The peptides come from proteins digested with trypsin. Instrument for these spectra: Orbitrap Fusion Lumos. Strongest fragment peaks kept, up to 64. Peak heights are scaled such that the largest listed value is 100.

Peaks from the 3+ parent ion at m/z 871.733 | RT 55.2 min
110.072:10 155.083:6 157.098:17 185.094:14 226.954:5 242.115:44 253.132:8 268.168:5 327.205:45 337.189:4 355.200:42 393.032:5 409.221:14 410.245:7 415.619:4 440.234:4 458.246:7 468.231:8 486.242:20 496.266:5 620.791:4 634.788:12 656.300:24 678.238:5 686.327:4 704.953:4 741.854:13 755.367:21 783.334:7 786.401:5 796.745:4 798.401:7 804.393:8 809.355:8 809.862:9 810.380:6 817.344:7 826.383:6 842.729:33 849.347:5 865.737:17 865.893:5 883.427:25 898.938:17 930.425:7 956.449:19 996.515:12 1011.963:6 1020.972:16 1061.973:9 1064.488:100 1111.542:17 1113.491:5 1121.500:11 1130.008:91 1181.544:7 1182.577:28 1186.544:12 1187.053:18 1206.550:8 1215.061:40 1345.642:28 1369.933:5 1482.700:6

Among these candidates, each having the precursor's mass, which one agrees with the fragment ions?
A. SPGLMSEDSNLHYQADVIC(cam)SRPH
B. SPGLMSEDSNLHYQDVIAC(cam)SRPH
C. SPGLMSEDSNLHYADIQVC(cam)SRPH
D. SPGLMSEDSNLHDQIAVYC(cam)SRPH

C, which is SPGLMSEDSNLHYADIQVC(cam)SRPH. Matched b and y ions stand at 21 for A, 21 for B, 27 for C and 20 for D.

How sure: 99%
Peak identities:
y2: 253.132
y4: 496.266
y5: 656.300
y6: 755.367
y7: 883.427
y8: 996.515
y9: 1111.542
y10: 1182.577
y11: 1345.642
y12: 1482.700
y12 2+: 741.854
y13 2+: 798.401
y15 2+: 898.938
y16 2+: 956.449
y17 2+: 1020.972
y18 2+: 1064.488
y19 2+: 1130.008
y20 2+: 1186.544
y21 2+: 1215.061
y21 3+: 810.380
y22 3+: 842.729
b2: 185.094
b3: 242.115
b4: 355.200
b5: 486.242
b8: 817.344
b12 2+: 634.788
b15 2+: 809.355
b16 2+: 865.893
y17-H2O 2+: 1011.963
y19-NH3 2+: 1121.500
y21-NH3 2+: 1206.550
b4-H2O: 337.189
b5-H2O: 468.231
b11-H2O: 1113.491
a2: 157.098
a4: 327.205
a5: 458.246
parent-H2O 3+: 865.737
int. PG: 155.083
int. PGL: 268.168
immonium H: 110.072
b15 2+ 13C: 809.862
y20 2+ 13C: 1187.053